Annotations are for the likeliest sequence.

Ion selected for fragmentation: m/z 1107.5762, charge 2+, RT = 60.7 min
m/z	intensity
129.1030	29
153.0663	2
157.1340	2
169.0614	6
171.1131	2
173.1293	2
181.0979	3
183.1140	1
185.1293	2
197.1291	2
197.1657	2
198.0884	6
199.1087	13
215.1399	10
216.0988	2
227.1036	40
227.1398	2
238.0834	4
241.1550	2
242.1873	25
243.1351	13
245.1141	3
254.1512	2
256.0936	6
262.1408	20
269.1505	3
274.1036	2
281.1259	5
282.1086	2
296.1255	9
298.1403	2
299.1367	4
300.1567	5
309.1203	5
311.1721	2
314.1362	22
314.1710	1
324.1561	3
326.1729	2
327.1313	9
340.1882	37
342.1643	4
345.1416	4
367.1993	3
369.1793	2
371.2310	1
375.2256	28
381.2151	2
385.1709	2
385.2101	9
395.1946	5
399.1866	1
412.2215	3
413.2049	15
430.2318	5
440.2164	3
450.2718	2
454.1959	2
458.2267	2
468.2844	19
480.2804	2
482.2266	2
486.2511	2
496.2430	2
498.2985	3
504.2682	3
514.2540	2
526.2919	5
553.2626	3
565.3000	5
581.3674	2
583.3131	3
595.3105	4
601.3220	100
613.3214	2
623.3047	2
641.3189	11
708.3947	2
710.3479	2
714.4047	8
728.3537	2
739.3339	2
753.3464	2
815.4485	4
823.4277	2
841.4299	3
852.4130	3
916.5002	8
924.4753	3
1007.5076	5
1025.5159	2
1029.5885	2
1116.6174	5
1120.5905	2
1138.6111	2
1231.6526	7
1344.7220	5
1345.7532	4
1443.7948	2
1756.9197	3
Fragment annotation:
ion	m/z
y2+	262.14
y3+	375.23
y4+	504.27
y5+	601.32
y6+	714.40
y7+	815.45
y8+	916.50
y9+	1029.59
y10+	1116.62
y11+	1231.65
y12+	1344.72
y13+	1443.79
y16+	1756.92
b2+	243.14
b3+	300.16
b5+	458.23
y2-NH3+	245.11
y5-H2O+	583.31
b4-H2O+	369.18
b5-H2O+	440.22
b8-H2O+	753.35
b9-H2O+	852.41
a2+	215.14
a5+	430.23
internal GSA-H2O	198.09
internal GSA	216.10
internal EGS-H2O	256.09
internal EGS	274.10
internal PTD-H2O	296.13
internal PTD	314.14
internal IPE	340.19
internal EGSA	345.14
internal ELK	371.23
internal APTD	385.17
internal PTDV	413.20
internal PELK	468.28
internal PTDVL	526.29
internal PTDVLD	641.32
Proposed peptide: LEGSAPTDVLDSLTTIPELKD
Chance of being right: 0.99
Lower-ranked matches: none
Error: +2.9 ppm; Matched intensity: 59%; Protein: Fermitin family homolog 3 (FERMT3, Q86UX7); Location: 334-354; Order not shown by the fragments: L1-E2, S4-A5, P6-D8, K20-D21

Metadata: The biological source of the sample is Homo sapiens. Fragmentation | HCD.